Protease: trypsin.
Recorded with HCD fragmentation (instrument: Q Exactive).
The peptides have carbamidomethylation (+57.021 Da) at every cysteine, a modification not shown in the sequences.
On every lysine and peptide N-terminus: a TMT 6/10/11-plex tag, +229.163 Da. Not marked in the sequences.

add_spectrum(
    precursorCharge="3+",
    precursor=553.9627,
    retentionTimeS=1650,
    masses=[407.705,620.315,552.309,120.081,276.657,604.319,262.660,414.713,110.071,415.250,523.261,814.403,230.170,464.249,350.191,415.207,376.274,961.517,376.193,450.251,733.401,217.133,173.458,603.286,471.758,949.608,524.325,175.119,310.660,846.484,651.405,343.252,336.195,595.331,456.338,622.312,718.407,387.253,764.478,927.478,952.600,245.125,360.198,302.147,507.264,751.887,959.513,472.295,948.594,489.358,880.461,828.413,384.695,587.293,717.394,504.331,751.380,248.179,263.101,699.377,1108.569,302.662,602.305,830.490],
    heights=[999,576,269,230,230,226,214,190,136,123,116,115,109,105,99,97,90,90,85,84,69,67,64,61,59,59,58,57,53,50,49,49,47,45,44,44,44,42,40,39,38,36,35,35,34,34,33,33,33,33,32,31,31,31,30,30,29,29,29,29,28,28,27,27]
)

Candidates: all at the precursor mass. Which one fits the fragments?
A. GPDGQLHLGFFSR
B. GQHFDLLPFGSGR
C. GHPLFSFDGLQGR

Answer B: GQHFDLLPFGSGR. Matched b and y ions by option: 1 for A, 17 for B and 2 for C.

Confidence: confident
Annotation: 110.07 imm(H), 120.08 imm(F), 175.12 y1, 230.17 whole tag, 263.10 int. FD, 276.66 b3^2, 302.15 y3-17, 310.66 y6^2, 350.19 b4^2, 376.19 y4, 387.25 a2, 407.71 b5^2, 415.25 b2, 464.25 b6^2, 523.26 y5, 552.31 b3, 602.31 y6-18, 603.29 y6-17, 620.32 y6, 699.38 b4, 733.40 y7, 814.40 b5, 846.48 y8, 961.52 y9, 1108.57 y10